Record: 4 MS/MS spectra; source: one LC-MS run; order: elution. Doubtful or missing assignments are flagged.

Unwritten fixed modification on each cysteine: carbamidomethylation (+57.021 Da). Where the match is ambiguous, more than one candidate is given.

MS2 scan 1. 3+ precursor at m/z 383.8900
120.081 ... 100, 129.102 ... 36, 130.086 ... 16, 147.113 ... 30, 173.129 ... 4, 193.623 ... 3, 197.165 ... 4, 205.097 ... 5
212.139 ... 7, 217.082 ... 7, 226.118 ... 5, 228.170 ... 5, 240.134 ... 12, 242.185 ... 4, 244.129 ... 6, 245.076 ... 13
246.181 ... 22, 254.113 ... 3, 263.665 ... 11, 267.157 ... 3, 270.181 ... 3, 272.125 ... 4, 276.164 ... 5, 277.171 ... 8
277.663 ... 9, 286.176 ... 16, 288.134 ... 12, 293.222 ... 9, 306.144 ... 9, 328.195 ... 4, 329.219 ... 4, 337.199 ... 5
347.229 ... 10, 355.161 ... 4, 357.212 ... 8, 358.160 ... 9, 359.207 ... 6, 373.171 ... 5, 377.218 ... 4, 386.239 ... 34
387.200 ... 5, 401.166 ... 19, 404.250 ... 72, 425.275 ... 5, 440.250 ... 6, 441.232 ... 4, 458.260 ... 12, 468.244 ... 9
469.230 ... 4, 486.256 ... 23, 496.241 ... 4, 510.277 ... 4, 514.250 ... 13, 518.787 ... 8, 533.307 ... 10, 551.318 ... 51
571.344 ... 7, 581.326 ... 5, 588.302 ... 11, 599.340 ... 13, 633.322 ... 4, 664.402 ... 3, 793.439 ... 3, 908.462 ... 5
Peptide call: IKDELFGTVK (confidence 99%)
Chemical formula: C53H88N12O16
Error: +3.5 ppm
Bonds covered: 9 of 9
Protein: Twinfilin-2 (TWF2, Q6IBS0)
What each peak is:
120.081: imm F
129.102: y1-H2O
130.086: y1-NH3
147.113: y1
193.623: y4-H2O++
205.097: int. FG
217.082: int. DE-CO
228.170: y2-H2O
242.185: b2
244.129: int. KD
245.076: int. DE
246.181: y2
267.157: y5-H2O++
276.164: y5++
288.134: int. FGT-H2O
306.144: int. FGT
329.219: a3
347.229: y3
355.161: int. KDE-H2O
357.212: b3
358.160: int. DEL
373.171: int. KDE
386.239: y4-H2O
404.250: y4
458.260: a4
468.244: b4-H2O
469.230: b4-NH3
486.256: b4
510.277: y9-NH3++
518.787: y9++
533.307: y5-H2O
551.318: y5
571.344: a5
581.326: b5-H2O
599.340: b5
664.402: y6
793.439: y7

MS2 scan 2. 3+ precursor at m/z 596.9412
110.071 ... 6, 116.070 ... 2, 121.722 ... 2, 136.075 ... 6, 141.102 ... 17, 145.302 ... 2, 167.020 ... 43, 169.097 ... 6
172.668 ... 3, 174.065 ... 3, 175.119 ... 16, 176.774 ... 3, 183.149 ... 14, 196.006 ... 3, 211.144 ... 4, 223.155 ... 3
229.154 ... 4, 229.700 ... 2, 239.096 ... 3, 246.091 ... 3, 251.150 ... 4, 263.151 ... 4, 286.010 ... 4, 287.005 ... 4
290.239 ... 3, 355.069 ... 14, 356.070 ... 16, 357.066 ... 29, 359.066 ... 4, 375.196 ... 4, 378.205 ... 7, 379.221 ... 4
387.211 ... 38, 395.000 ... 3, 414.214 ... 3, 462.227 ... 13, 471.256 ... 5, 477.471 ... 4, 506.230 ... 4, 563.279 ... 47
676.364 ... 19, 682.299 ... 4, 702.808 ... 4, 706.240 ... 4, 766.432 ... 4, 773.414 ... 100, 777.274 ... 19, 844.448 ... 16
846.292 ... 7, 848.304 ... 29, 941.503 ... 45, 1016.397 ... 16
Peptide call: TPDASESCPAPLTTWR (confidence 60%) or other (confidence 40%)
What each peak is:
175.119: y1
378.205: y6-H2O++
387.211: y6++
414.214: y7-NH3++
471.256: y8++
563.279: y4
676.364: y5
773.414: y6
844.448: y7
848.304: b8
941.503: y8
1016.397: b10

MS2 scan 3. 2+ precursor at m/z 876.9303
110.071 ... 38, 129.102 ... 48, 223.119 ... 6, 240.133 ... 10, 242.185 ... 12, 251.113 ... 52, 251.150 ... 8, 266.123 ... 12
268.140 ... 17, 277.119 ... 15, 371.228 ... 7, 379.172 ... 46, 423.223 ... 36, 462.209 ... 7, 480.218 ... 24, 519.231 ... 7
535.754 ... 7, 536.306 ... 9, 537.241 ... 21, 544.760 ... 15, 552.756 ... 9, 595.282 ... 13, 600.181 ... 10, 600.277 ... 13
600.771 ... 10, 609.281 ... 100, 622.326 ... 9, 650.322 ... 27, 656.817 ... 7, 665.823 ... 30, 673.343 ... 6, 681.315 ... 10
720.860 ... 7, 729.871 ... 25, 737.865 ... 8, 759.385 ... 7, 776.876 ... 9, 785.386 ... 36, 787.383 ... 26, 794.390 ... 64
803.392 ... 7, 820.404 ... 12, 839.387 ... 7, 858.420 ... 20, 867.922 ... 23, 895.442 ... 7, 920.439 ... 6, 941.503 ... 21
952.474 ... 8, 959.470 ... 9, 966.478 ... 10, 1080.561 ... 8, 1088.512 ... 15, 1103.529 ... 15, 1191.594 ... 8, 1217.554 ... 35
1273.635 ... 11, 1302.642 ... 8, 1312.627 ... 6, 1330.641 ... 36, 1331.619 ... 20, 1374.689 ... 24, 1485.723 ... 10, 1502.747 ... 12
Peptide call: [Acetyl]-AHQTGIHATEELKEF (confidence 99%)
Chemical formula: C77H117N21O26
Error: -1.0 ppm
Bonds covered: 13 of 14
Protein: Twinfilin-2 (TWF2, Q6IBS0)
What each peak is:
110.071: imm H
223.119: a2
242.185: int. LK
251.113: b2
251.150: int. IH
266.123: int. HQ
277.119: y2-H2O
371.228: int. ELK
379.172: b3
423.223: y3
462.209: b4-H2O
480.218: b4
519.231: b5-H2O
535.754: b10-H2O++
536.306: y4
537.241: b5
544.760: b10++
600.277: b11-H2O++
600.771: b11-NH3++
609.281: b11++
622.326: a6
650.322: b6
656.817: b12-H2O++
665.823: b12++
720.860: b13-H2O++
729.871: b13++
759.385: a7
785.386: b14-H2O++
787.383: b7
794.390: y6
820.404: y14++
858.420: b8
867.922: precursor-H2O++
895.442: y7
959.470: b9
966.478: y8
1088.512: b10
1103.529: y9
1217.554: b11
1273.635: y11
1302.642: a12
1312.627: b12-H2O
1330.641: b12
1374.689: y12
1485.723: y13-NH3
1502.747: y13

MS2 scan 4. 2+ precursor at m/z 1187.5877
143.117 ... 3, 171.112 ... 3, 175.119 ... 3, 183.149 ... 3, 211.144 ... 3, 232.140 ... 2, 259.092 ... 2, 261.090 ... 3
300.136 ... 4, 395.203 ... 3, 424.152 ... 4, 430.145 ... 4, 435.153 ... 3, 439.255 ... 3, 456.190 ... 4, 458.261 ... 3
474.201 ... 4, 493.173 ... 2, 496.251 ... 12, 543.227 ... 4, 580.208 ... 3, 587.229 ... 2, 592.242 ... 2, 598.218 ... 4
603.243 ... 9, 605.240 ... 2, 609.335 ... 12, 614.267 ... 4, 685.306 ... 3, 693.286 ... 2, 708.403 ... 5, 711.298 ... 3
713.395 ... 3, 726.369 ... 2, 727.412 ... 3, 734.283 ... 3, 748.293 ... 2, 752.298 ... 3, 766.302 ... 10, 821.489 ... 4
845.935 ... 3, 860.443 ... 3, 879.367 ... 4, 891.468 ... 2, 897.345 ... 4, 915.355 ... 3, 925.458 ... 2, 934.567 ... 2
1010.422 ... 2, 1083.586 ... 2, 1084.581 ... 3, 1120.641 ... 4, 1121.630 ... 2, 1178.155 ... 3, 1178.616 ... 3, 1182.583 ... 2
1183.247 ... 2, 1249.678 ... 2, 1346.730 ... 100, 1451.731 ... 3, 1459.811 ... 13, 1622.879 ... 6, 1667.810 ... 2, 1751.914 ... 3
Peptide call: MSVSSMEYIPEGEILVITYGR (confidence 99%)
Chemical formula: C105H168N24O34S2
Error: +0.5 ppm
Bonds covered: 14 of 20
Protein: Serine-threonine kinase receptor-associated protein (STRAP, Q9Y3F4)
What each peak is:
175.119: y1
183.149: int. IP-CO
211.144: int. IP
232.140: y2
261.090: int. ME
300.136: b3-H2O
395.203: y3
424.152: int. MEY
435.153: int. SSME
474.201: b5-H2O
496.251: y4
605.240: b6-H2O
609.335: y5
708.403: y6
734.283: b7-H2O
752.298: b7
821.489: y7
897.345: b8-H2O
915.355: b8
934.567: y8
1010.422: b9-H2O
1120.641: y10
1249.678: y11
1346.730: y12
1459.811: y13
1622.879: y14
1751.914: y15

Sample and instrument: Taxon: Homo sapiens. Acquired with HCD fragmentation.